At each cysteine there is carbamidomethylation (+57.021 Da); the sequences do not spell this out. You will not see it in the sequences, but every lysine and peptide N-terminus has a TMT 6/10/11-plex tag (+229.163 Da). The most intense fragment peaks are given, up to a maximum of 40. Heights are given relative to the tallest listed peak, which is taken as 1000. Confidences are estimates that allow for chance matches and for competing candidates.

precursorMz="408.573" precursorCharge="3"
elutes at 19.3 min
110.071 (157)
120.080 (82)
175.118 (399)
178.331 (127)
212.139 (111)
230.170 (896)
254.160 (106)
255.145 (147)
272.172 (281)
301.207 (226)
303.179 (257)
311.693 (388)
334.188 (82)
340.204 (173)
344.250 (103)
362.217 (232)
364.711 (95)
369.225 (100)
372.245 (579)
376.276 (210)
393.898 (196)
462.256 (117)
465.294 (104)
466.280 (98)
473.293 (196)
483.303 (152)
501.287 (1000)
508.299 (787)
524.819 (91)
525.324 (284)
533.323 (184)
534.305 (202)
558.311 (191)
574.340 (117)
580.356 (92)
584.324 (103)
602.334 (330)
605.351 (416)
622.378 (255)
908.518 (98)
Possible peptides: {"AAETPPRPR": "99%"}
Modified residues: only the fixed ones
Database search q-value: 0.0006
From protein: Dual specificity mitogen-activated protein kinase kinase 1 (MAP2K1, Q02750)
Termini: one end was not made by the enzyme
Residues whose order the peaks leave open: P6-R7
Matched peaks: b3 501.287; intact tag 230.170; y4-NH3 508.299; b2 372.245; y5-NH3 605.351; y1 175.118; y5^2+ 311.693; b4 602.334; y4 525.324; y2 272.172; y5-NH3^2+ 303.179; y5 622.378; y6^2+ 362.217; b1 301.207; a3 473.293; y2-NH3 255.145; a4 574.340; y8^2+ 462.256; y2-H2O 254.160; b4-H2O 584.324; a2 344.250

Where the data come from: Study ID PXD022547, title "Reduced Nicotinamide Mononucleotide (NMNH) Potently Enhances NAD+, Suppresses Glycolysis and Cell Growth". The origin of the sample is Homo sapiens. Sample conditions: material: cultured cells. Proteolytic enzyme: trypsin. Run on Orbitrap Fusion Lumos, fragmented with HCD.